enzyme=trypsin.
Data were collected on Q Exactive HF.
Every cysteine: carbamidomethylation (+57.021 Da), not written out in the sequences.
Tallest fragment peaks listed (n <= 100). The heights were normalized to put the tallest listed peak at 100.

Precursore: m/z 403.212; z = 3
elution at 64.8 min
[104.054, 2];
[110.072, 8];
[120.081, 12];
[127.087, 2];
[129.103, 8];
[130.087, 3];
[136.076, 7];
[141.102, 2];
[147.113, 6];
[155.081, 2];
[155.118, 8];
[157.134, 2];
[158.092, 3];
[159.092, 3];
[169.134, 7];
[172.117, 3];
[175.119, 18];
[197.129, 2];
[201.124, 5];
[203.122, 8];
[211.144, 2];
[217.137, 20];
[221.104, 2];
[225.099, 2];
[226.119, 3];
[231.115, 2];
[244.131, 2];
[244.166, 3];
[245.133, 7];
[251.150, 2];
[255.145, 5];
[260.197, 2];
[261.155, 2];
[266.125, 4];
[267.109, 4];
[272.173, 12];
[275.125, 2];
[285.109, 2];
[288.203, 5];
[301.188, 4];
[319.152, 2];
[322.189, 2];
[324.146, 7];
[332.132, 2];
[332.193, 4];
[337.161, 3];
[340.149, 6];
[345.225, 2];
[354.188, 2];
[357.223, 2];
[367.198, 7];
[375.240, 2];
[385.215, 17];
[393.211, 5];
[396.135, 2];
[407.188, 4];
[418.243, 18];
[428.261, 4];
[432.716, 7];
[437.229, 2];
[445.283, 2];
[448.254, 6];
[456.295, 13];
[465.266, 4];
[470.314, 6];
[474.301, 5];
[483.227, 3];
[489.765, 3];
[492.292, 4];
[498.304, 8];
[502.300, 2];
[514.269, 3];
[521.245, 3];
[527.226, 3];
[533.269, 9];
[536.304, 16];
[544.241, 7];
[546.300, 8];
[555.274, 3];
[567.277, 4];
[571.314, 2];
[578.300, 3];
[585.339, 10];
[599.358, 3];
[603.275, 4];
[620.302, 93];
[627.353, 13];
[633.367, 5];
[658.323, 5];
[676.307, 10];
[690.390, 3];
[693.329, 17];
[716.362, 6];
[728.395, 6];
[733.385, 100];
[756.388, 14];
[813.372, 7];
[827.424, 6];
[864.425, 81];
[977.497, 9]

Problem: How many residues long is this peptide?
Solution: 10 residues.

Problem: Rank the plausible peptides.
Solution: VMLMISDKDR
Confidence in the match: 99%
Not ruled out: none in contention

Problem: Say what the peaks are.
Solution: 175.119 (y1) | 418.243 (y3) | 533.269 (y4) | 620.302 (y5) | 733.385 (y6) | 367.198 (y6++) | 864.425 (y7) | 432.716 (y7++) | 977.497 (y8) | 231.115 (b2) | 158.092 (y1-NH3) | 603.275 (y5-NH3) | 716.362 (y6-NH3) | 203.122 (a2) | 201.124 (int(IS)) | 217.137 (int(ML-CO)) | 244.131 (int(DK)) | 245.133 (int(ML)) | 104.054 (Imm-M)
Likely also present: HQAQIDHYLGLANK, 4+, precursor 402.71. Ions: 147.113 (y1) | 261.155 (y2) | 266.125 (b2) | 332.193 (y3) | 337.161 (b3) | 502.300 (y5) | 693.329 (b6)